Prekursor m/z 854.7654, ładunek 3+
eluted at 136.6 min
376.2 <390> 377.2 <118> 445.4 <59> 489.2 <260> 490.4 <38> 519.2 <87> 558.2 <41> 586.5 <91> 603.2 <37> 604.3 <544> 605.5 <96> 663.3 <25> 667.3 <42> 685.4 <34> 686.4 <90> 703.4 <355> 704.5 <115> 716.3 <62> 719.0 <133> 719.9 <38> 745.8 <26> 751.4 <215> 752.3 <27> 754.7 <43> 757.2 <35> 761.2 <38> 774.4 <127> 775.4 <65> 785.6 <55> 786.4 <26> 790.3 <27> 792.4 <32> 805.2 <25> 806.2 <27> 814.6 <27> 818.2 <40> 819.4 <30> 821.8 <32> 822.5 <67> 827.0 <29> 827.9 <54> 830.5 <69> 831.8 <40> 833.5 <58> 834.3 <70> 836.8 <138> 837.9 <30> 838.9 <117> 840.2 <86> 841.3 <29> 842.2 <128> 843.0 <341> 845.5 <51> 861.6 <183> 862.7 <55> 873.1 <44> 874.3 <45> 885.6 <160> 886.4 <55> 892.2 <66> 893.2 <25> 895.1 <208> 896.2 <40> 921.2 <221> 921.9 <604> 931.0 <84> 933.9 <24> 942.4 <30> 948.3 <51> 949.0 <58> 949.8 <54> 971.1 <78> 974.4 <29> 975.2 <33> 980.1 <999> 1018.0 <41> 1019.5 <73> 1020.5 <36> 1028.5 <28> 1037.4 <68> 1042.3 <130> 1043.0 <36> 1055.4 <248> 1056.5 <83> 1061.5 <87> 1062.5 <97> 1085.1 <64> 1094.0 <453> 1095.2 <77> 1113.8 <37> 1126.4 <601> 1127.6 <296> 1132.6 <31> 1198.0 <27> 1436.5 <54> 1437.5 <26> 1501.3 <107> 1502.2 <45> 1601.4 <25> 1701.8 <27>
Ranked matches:
1. [+229.1629]-GSVC[+57.0215]DGSYAPDYSLSAVDLK[+229.1629] (confidence 99%)
Mods: a TMT 6/10/11-plex tag on the N-terminus, carbamidomethylation on C4 and a TMT 6/10/11-plex tag on K20
Calculated mass: 2561.2725 Da
Explained intensity: 60%
Cleavages seen: 11 of 19
From protein: Dual specificity calcium/calmodulin-dependent 3',5'-cyclic nucleotide phosphodiesterase 1A (Pde1a, Q61481)
Precursor neutral mass: 2561.274 Da
Stretches of unproven order: G1-G6, S7-Y8, P10-Y12
Interpreted peaks:
- 376.2: y1
- 377.2: y1 isotope
- 489.2: y2
- 490.4: y2 isotope
- 604.3: y3
- 605.5: y3 isotope
- 685.4: y4-H2O
- 686.4: y4-NH3
- 703.4: y4
- 704.5: y4 isotope
- 719.0: y11 2+
- 751.4: b12 2+
- 774.4: y5
- 775.4: y5 isotope
- 805.2: b6
- 861.6: y6
- 862.7: y6 isotope
- 874.3: b7-H2O
- 895.1: b15 2+
- 921.9: b16-H2O 2+
- 974.4: y7
- 980.1: b17 2+
- 1055.4: b8
- 1056.5: b8 isotope
- 1061.5: y8
- 1094.0: b19 2+
- 1126.4: b9
- 1127.6: b9 isotope
- 1701.8: b14

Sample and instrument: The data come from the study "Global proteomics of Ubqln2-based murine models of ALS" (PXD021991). Species in the dataset: Homo sapiens and Mus musculus. Conditions of this sample: material: hippocampus; tmt channels: Ubqln2 knockout and wild type littermates mixed; method: TMT10-plex SPS-MS3, Orbitrap Fusion; fraction: 3. Digested with trypsin. MS/MS fragmentation: CID. Low-resolution MS/MS; allow 0.5 m/z on fragment masses.